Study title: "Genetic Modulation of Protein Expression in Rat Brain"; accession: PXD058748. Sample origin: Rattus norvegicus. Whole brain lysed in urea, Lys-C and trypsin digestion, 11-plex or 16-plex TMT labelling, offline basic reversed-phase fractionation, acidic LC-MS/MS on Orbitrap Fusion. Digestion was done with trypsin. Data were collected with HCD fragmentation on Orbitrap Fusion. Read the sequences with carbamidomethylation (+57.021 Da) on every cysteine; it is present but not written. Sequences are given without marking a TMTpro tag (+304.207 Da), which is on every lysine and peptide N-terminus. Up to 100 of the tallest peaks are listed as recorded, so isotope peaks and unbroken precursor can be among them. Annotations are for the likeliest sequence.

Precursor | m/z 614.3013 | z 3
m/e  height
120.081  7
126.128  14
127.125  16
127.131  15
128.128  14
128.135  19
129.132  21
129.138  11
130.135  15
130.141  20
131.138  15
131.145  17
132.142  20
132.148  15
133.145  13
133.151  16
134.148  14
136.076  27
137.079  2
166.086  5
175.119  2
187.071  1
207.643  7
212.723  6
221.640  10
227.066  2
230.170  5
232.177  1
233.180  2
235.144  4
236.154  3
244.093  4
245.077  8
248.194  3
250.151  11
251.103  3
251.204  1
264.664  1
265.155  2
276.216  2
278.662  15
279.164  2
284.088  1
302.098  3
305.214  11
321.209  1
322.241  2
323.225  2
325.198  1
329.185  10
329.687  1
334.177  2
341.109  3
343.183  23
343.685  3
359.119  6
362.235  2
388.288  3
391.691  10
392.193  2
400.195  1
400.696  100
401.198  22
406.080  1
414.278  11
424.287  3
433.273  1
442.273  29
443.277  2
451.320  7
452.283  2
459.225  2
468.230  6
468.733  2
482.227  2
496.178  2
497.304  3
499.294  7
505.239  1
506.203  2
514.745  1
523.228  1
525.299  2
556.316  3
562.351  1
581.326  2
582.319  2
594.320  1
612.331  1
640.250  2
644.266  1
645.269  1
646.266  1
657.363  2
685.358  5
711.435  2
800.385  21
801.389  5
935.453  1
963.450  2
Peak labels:
175.119  y1
442.273  b1
221.640  b1^2
499.294  b2
250.151  b2^2
556.316  b3
278.662  b3^2
685.358  b4
343.183  b4^2
800.385  b5
400.696  b5^2
334.177  b4-18^2
391.691  b5-18^2
414.278  a1
657.363  a4
187.071  int GE
227.066  int ED-18
244.093  int GGE
245.077  int ED
284.088  int GED-18
302.098  int GED
359.119  int GGED
305.214  whole tag
126.128  reporter ion
127.125  reporter ion
127.131  reporter ion
128.128  reporter ion
128.135  reporter ion
129.132  reporter ion
129.138  reporter ion
130.135  reporter ion
130.141  reporter ion
131.138  reporter ion
131.145  reporter ion
132.142  reporter ion
132.148  reporter ion
133.145  reporter ion
133.151  reporter ion
134.148  reporter ion
279.164  b3^2 isotope
343.685  b4^2 isotope
392.193  b5-18^2 isotope
401.198  b5^2 isotope
443.277  b1 isotope
801.389  b5 isotope
Sequence: HGGEDGRSSSGTPHR (moderate)
Precursor neutral mass: 1839.882 Da